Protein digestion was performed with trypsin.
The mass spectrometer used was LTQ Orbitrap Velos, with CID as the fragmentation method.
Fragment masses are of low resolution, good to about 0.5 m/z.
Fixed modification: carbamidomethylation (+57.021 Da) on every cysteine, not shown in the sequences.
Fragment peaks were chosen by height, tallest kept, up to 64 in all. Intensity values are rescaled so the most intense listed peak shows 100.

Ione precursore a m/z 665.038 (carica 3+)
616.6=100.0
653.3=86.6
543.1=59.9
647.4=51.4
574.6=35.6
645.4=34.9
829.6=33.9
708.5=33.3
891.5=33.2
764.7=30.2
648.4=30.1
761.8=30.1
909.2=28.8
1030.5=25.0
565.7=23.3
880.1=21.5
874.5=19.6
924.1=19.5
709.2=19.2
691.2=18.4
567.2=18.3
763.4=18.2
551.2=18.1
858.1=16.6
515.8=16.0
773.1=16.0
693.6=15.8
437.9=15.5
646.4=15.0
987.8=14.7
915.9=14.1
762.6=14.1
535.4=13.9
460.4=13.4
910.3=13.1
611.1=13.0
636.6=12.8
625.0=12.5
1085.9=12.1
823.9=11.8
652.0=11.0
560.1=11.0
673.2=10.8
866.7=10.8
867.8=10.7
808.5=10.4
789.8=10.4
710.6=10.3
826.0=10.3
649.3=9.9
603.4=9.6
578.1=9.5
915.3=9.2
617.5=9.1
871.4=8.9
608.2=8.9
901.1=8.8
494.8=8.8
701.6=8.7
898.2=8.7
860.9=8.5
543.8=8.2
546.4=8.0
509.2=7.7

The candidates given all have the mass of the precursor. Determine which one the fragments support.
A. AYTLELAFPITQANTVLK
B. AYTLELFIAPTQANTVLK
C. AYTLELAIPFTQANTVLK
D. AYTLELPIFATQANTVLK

Candidate A.

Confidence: 0.99
Peak annotations: 460.4 = y4, 494.8 = y9^2+ or b9-18^2+, 543.1 = y10^2+, 574.6 = y5, 611.1 = b11^2+, 616.6 = y11^2+, 645.4 = y6, 646.4 = y6 13C, 652.0 = y12^2+, 691.2 = b6, 708.5 = y13^2+, 710.6 = b13^2+, 773.1 = y14^2+, 829.6 = y15^2+, 874.5 = y8, 880.1 = y16^2+, 891.5 = b8-18, 924.1 = b17^2+